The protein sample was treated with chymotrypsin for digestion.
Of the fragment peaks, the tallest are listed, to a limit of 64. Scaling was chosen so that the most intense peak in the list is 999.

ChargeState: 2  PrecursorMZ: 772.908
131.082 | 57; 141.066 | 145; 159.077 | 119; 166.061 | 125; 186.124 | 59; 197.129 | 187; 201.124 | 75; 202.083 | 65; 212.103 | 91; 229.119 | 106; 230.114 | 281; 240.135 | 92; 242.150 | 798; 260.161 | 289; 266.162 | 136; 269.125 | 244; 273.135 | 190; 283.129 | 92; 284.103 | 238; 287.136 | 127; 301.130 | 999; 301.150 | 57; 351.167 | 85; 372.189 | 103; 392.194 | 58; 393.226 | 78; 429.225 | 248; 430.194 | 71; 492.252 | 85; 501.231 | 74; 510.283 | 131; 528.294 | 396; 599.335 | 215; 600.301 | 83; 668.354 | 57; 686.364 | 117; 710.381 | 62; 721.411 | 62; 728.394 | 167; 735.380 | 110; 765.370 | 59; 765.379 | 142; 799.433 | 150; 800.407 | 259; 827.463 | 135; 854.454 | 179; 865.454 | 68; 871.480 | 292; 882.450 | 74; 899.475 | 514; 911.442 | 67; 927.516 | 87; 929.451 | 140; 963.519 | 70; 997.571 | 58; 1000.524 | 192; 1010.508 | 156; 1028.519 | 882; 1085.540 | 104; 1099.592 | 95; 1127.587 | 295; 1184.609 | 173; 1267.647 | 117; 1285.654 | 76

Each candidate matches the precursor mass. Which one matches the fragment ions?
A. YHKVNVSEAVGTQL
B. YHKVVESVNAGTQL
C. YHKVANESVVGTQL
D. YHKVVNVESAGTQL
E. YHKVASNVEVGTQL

Choice E, YHKVASNVEVGTQL. b and y ion matches: 8 for A, 7 for B, 10 for C, 7 for D and 12 for E.

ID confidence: 0.99
Labelled peaks:
internal-AS-CO 131.082
internal-AS-H2O 141.066
internal-AS 159.077
internal-VE-CO 201.124
internal-SN 202.083
internal-TQ-H2O 212.103
internal-VE 229.119
internal-TQ 230.114
y(2)-H2O 242.150
y(2) 260.161
internal-HK 266.162
internal-GTQ-H2O 269.125
a(2) 273.135
internal-GTQ 287.136
b(2) 301.130
internal-SNV 301.150
internal-VASN 372.189
b(7)-NH3^2 392.194
b(3) 429.225
internal-SNVE 430.194
b(4)-H2O 510.283
b(4) 528.294
b(5) 599.335
b(6)-H2O 668.354
b(6) 686.364
b(7) 800.407
a(8) 871.480
b(8)-NH3 882.450
b(8) 899.475
y(9)-NH3 929.451
a(9) 1000.524
b(9)-H2O 1010.508
b(9) 1028.519
a(10) 1099.592
b(10) 1127.587
b(11) 1184.609
b(12)-H2O 1267.647
b(12) 1285.654